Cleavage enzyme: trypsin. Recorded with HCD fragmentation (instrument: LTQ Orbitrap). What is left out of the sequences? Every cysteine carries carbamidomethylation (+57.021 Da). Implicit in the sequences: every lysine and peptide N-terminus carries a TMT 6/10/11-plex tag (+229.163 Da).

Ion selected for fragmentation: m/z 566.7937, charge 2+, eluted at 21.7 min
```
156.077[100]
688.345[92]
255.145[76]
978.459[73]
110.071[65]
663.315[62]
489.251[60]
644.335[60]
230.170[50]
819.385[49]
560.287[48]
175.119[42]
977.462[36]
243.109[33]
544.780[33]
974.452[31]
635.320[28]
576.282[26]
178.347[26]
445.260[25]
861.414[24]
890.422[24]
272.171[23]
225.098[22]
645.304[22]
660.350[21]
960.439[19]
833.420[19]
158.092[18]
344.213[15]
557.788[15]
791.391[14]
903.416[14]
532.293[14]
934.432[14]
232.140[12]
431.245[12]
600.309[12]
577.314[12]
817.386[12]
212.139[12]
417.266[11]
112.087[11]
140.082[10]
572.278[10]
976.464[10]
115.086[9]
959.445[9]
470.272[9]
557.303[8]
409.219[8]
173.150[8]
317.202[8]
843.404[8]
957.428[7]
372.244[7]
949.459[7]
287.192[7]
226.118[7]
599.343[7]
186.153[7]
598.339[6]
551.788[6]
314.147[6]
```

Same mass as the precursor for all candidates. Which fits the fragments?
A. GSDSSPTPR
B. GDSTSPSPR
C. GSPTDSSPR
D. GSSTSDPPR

A; GSDSSPTPR. Counting the matched b and y ions gives 10 for A, 6 for B, 4 for C and 4 for D.

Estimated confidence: 99%
Labelled peaks: 175.119 (y1), 272.171 (y2), 470.272 (y4), 557.303 (y5), 644.335 (y6), 287.192 (b1), 489.251 (b3), 576.282 (b4), 663.315 (b5), 861.414 (b7), 158.092 (y1-NH3), 255.145 (y2-NH3), 645.304 (b5-H2O), 843.404 (b7-H2O), 635.320 (a5), 833.420 (a7), 557.788 (p-H2O^2+), 112.087 (imm(R-NH3)), 230.170 (whole tag)